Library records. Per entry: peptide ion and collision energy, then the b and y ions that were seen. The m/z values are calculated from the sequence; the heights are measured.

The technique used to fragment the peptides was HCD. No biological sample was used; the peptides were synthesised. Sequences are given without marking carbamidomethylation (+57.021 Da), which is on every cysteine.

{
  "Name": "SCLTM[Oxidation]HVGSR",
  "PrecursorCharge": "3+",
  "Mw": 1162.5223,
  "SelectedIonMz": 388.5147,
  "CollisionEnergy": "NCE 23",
  "mz": [175.119,248.070,278.154,319.172,351.671,361.154,402.195,418.241,458.737,538.752,555.300,702.335],
  "abundance": [2,25,2,10,6,2,38,7,100,13,7,3],
  "label": ["y1+","b2+","y5++","y3+","y6++","b3+","y7++","y4+","y8++","y9++","y5+","y6+"]
}

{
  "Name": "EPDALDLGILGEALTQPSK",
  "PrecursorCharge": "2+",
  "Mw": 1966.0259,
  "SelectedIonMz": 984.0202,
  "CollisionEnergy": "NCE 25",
  "mz": [147.113,234.145,331.198,342.130,413.167,459.256,526.251,560.304,641.278,673.388,721.398,744.425,754.362,777.940,811.383,873.468,919.499,924.467,930.489,1037.551,1043.573,1094.573,1156.657,1213.679,1223.615,1294.652,1326.763,1407.737,1441.790,1508.784,1554.874,1625.911,1636.843,1740.938],
  "abundance": [3,2,67,1,5,11,12,21,12,13,1,16,20,1,9,12,7,21,90,18,87,4,22,100,3,5,35,4,55,2,16,3,9,3],
  "label": ["y1+","y2+","y3+","b3+","b4+","y4+","b5+","y5+","b6+","y6+","y14++","y7+","b7+","y15++","b8+","y8+","y18++","b9+","y9+","b10+","y10+","b11+","y11+","y12+","b12+","b13+","y13+","b14+","y14+","b15+","y15+","y16+","b16+","y17+"]
}

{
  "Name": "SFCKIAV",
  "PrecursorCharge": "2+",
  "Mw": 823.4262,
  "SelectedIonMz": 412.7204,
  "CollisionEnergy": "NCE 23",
  "mz": [118.086,189.123,235.108,295.670,302.207,318.662,354.181,369.204,395.138,430.302,523.233,590.333,636.317,707.354,737.401],
  "abundance": [29,24,30,4,2,1,2,24,12,16,6,100,20,20,3],
  "label": ["y1+","y2+","b2+","y5++","y3+","b5++","b6++","y6++","b3+","y4+","b4+","y5+","b5+","b6+","y6+"]
}